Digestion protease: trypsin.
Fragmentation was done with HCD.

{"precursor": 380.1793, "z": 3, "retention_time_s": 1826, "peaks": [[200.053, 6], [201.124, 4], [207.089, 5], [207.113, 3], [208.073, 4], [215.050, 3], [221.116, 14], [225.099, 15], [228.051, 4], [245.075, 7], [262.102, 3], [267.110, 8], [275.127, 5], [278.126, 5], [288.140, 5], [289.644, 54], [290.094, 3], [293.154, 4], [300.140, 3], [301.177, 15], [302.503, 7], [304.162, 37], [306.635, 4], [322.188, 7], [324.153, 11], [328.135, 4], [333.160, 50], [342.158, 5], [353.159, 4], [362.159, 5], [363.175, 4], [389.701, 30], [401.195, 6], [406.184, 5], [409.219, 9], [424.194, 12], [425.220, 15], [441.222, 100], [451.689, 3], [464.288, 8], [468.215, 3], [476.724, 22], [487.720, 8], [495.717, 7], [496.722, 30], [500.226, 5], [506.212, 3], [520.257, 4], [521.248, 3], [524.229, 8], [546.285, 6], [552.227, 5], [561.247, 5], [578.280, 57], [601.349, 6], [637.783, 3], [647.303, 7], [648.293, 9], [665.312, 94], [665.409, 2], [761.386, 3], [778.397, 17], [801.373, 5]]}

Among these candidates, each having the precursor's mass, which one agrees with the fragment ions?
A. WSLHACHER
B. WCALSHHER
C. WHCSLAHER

Answer: B, WCALSHHER. Matched b and y ion counts: 4 for A, 13 for B and 4 for C.

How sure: very high, 99%
Peak labels: 201.124: int. LS, 207.089: int. SH-H2O, 221.116: y3 2+, 225.099: int. SH, 262.102: a2, 267.110: int. HE, 275.127: int. HH, 288.140: int. CAL, 289.644: y4 2+, 290.094: b2, 304.162: y2, 324.153: y5-H2O 2+, 333.160: y5 2+, 362.159: int. SHH, 389.701: y6 2+, 409.219: int. ALSH, 424.194: y3-NH3, 425.220: y7 2+, 441.222: y3, 468.215: y8-NH3 2+, 476.724: y8 2+, 561.247: b5, 578.280: y4, 647.303: y5-H2O, 665.312: y5, 778.397: y6